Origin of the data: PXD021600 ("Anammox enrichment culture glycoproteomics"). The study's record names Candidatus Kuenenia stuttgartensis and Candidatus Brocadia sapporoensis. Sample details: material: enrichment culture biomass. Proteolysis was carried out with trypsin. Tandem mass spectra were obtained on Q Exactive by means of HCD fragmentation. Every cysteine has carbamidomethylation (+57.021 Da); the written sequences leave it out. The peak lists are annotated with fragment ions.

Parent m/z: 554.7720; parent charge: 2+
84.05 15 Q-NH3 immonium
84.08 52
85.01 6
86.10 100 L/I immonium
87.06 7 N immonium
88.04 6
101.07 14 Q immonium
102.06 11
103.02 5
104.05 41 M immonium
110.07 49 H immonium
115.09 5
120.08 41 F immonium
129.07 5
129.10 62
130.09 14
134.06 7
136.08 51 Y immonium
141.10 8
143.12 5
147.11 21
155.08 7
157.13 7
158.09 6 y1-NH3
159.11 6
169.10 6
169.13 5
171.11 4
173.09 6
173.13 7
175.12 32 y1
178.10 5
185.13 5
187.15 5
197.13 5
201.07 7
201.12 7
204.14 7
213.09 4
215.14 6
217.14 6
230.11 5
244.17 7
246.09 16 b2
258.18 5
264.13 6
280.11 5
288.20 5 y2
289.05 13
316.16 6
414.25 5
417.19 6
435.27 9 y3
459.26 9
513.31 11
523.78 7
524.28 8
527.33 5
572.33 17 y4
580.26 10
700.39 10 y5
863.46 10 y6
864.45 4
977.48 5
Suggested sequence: MNYQHFIR
Reliability: 99%
Modifications: none
Molecular formula: C50H73N15O12S
Precursor mass error: +1.0 ppm
Explained intensity: 50%
Bond coverage: 6 of 7
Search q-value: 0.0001
Source protein: Glucose-1-phosphate adenylyltransferase (glgC, Q1PUT0)
Location: 130-137
Protein's organism: Kuenenia stuttgartiensis
Precursor neutral mass: 1107.529 Da
Residues the ladder does not order: M1-N2